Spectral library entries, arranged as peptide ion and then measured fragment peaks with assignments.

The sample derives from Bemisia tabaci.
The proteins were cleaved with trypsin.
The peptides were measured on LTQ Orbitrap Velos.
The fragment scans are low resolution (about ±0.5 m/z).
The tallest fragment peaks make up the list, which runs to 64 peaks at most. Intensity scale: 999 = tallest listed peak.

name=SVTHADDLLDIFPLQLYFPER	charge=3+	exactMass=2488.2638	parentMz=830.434
mz Height annotation
401.45 298
534.20 122 b10++
548.26 999 y4+
549.31 153 y4+ isotope
581.88 526 y9++ or b11-H2O++
590.87 193 b11++
608.02 101
625.24 105
655.43 408 y10++
664.48 220 b12++
698.41 104
699.42 183
711.35 423 y5+
712.48 270
716.37 381
760.18 122
769.42 104 y12++ or b14++
798.34 86
813.47 115
815.88 91
816.71 118
818.82 117
824.44 161
844.42 143
845.44 109
870.99 122
871.98 110
881.17 200
888.66 89
890.08 488 b16++
897.89 142
914.83 137
915.55 186
927.55 177
931.13 94
952.32 242 y7+ or b9+
953.42 86
957.76 234
962.59 251 b17-H2O++
971.35 724 b17++
972.05 901
980.51 98
988.64 135
1000.15 164
1001.31 125
1015.75 84
1034.78 105
1036.38 84
1044.82 497
1045.51 592 b18++
1065.41 137 y8+
1067.13 373
1068.18 83
1073.75 156
1130.22 155
1158.20 100 b20++
1162.49 763 y9+
1163.49 307 y9+ isotope
1180.52 214 b11+
1181.49 131 b11+ isotope
1214.36 97
1309.56 137 y10+
1327.47 264 b12+
1328.47 138 b12+ isotope
Reliability: strong

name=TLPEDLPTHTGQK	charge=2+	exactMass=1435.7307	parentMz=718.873
mz Height annotation
342.44 26
387.45 10
455.35 24
472.30 50
499.00 12
503.32 21
538.39 10
571.31 17
593.94 18
603.00 71
611.95 999 y11++
612.70 18
642.35 102
650.41 14
651.36 19
668.47 16
669.33 22 b6+
701.34 13
706.56 12
709.90 67 prec-H2O++
710.83 22
768.36 97 y7+
769.35 36 y7+ isotope
796.39 70
867.52 15
881.39 29 y8+
882.38 12 y8+ isotope
907.42 15
935.40 44
966.40 45
996.39 20 y9+
997.35 12 y9+ isotope
1006.41 15
1034.43 50
1162.48 32 b11+
1222.42 39 y11+
1223.44 20 y11+ isotope
1291.49 24
Reliability: very strong

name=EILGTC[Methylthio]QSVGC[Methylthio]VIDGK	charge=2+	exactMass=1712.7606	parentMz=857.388
mz Height annotation
319.49 105
432.48 147
478.41 87
496.42 115
531.35 138 y5+
603.07 88
627.26 92
659.53 91
670.75 97
680.18 226 y6+
709.04 94
722.92 98
727.40 360 y14-H2O++
736.40 914 y14++
737.37 999 y7+
763.62 118
773.46 144 b7-H2O+
791.46 97 b7+
792.63 81
812.67 119
813.53 70
816.70 90
825.45 79
830.55 171
833.43 66
834.74 67
835.60 72
836.44 314 y8+
838.49 129
839.44 600
840.47 88
841.77 65
842.53 130
845.36 110
847.60 141
848.56 96
916.53 65
923.38 510 y9+
941.40 166
957.82 304
959.31 191 b9-H2O+
960.32 66
977.36 159 b9+
1005.59 208
1034.39 140 b10+
1043.20 73
1044.09 79
1051.38 202 y10+
1054.77 69
1055.57 98
1083.25 106
1084.07 99
1111.78 88
1165.32 68 b11-H2O+
1200.35 504 y11+
1264.37 92 b12-H2O+
1282.32 79 b12+
1301.39 152 y12+
1340.39 85 y13-H2O+
1358.40 410 y13+
1377.40 93 b13-H2O+
1395.50 101 b13+
1471.46 76 y14+
1510.43 99 b14+
Reliability: very strong